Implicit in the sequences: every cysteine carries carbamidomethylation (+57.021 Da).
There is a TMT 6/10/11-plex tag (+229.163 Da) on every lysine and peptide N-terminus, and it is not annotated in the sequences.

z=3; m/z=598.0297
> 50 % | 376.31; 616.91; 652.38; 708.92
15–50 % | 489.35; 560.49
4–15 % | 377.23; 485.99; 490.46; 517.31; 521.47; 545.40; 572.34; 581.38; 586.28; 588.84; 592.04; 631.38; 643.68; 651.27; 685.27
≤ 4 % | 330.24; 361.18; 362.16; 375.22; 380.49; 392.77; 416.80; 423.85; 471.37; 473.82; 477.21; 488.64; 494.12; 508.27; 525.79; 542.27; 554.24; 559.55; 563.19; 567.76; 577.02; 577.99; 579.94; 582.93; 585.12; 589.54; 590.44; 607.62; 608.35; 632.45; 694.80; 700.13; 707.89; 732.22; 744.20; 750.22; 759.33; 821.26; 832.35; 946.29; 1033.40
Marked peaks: 376.31 (y1), 489.35 (y2), 560.49 (y3), 631.38 (y4), 572.34 (b3), 473.82 (b6 2+), 517.31 (b7 2+), 581.38 (b8 2+), 616.91 (b9 2+), 652.38 (b10 2+), 708.92 (b11 2+), 545.40 (y8-H2O 2+), 592.04 (p-H2O 3+), 377.23 (y1 M+1), 490.46 (y2 M+1), 632.45 (y4 M+1)
Peptide: QLTIFNSQAAIK
Confidence: near certain
Modified residues: only the fixed ones
Calculated mass: 1791.0660 Da
Precursor error: +0.7 ppm
Matched intensity: 81%
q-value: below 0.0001

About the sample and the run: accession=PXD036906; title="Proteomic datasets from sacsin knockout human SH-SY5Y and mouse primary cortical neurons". In terms of species, the sample is from Mus musculus. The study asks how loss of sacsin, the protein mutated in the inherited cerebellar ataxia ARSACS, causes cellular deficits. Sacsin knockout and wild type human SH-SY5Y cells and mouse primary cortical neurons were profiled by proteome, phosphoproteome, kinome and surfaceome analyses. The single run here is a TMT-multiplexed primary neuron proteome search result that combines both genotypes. Protease: trypsin. Ions fragmented via CID. MS2 resolution: low (0.5 m/z tolerance).